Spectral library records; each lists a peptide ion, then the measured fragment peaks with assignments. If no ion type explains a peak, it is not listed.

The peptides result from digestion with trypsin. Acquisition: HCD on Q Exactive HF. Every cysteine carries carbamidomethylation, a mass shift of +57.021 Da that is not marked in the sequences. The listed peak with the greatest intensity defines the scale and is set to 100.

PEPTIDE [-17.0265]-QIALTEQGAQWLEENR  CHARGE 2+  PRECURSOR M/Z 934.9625
101.071(10) imm Q
157.133(7) internal IA-CO
175.119(26) y1
185.128(7) internal IA
187.143(5) internal LT-CO
197.128(20) a2
203.102(10) internal TE-CO
213.086(8) internal TE-H2O
215.139(20) internal LT
231.097(26) internal TE
240.098(8) internal EQ-H2O
243.134(5) internal LE
257.124(9) internal QGA
258.108(6) internal EQ
268.165(35) a3
272.135(11) y2-NH3
286.176(16) internal ALT
289.161(55) y2
296.160(32) b3
341.143(8) internal TEQ-H2O
359.155(19) internal TEQ
381.249(32) a4
385.183(8) internal QGAQ
400.192(5) y3-H2O
401.178(5) y3-NH3
409.244(34) b4
416.175(6) internal TEQG
418.204(53) y3
492.281(62) b5-H2O
510.292(56) b5
529.235(8) y4-H2O
530.223(5) y4-NH3
547.247(79) y4
606.790(8) y10-H2O²⁺
621.323(24) b6-H2O
639.331(6) b6
660.331(59) y5
749.376(5) b7-H2O
824.414(30) b8
829.382(5) y6-NH3
846.409(74) y6
956.462(6) y7-H2O
957.446(15) y7-NH3
974.470(38) y7
1045.507(26) y8
1085.497(8) y9-NH3
1102.526(100) y9
1209.586(5) b11
1212.564(5) y10-H2O
1213.562(24) y10-NH3
1230.584(43) y10
1341.613(6) y11-H2O
1342.615(6) y11-H2O M+1
1359.630(31) y11
1460.679(24) y12
Certainty: near certain